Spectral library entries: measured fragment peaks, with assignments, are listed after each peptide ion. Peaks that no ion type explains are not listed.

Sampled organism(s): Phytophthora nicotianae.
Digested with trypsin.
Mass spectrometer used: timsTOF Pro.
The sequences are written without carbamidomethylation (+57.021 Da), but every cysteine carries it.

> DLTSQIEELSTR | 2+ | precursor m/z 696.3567
Mz 312.1510 Int 7 [b3-H2O]
Mz 330.1700 Int 13 [b3]
Mz 363.1990 Int 12 [y3]
Mz 399.1860 Int 10 [b4-H2O]
Mz 488.2610 Int 5 [y8(2+)]
Mz 527.2430 Int 10 [b5-H2O]
Mz 545.2680 Int 28 [b5]
Mz 605.3240 Int 28 [y5]
Mz 630.3490 Int 6 [a6]
Mz 658.3520 Int 8 [b6]
Mz 687.3580 Int 10 [precursor-H2O(2+)]
Mz 734.3740 Int 100 [y6]
Mz 847.4570 Int 100 [y7]
Mz 898.4320 Int 6 [b8-H2O]
Mz 975.5160 Int 67 [y8]
Mz 1045.5090 Int 26 [y9-NH3]
Mz 1062.5460 Int 78 [y9]
Mz 1145.5790 Int 13 [y10-H2O]
Mz 1146.5680 Int 6 [y10-NH3]
Mz 1163.5970 Int 57 [y10]
Match confidence: 99%

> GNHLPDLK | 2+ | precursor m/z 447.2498
Mz 260.1990 Int 48 [y2]
Mz 281.1330 Int 21 [a3]
Mz 291.1210 Int 26 [b3-H2O]
Mz 292.1080 Int 10 [b3-NH3]
Mz 309.1310 Int 61 [b3]
Mz 394.2200 Int 14 [a4]
Mz 405.1920 Int 23 [b4-NH3]
Mz 422.2200 Int 74 [b4]
Mz 438.7350 Int 13 [precursor-NH3(2+)]
Mz 463.2310 Int 9 [HLPD internal]
Mz 472.2790 Int 68 [y4]
Mz 585.3620 Int 52 [y5]
Mz 616.2910 Int 3 [b6-H2O]
Mz 617.2710 Int 51 [b6-NH3]
Mz 634.2980 Int 100 [b6]
Mz 722.4230 Int 49 [y6]
Mz 730.3600 Int 7 [b7-NH3]
Mz 747.3800 Int 15 [b7]
Mz 893.4880 Int 73 [precursor]
Match confidence: 99%

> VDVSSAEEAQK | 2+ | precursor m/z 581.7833
Mz 314.1730 Int 9 [b3]
Mz 346.2070 Int 6 [y3]
Mz 373.1690 Int 3 [y7-NH3(2+)]
Mz 389.1660 Int 3 [DVSS internal]
Mz 401.2080 Int 8 [b4]
Mz 470.2270 Int 3 [b5-H2O]
Mz 474.7400 Int 5 [y9(2+)]
Mz 488.2420 Int 3 [b5]
Mz 604.2960 Int 10 [y5]
Mz 675.3350 Int 13 [y6]
Mz 744.3710 Int 5 [y7-H2O]
Mz 762.3670 Int 25 [y7]
Mz 832.3890 Int 11 [y8-NH3]
Mz 849.3970 Int 100 [y8]
Mz 930.4510 Int 2 [y9-H2O]
Mz 948.4660 Int 16 [y9]
Mz 1046.4771 Int 10 [y10-NH3]
Mz 1063.4880 Int 5 [y10]
Match confidence: 99%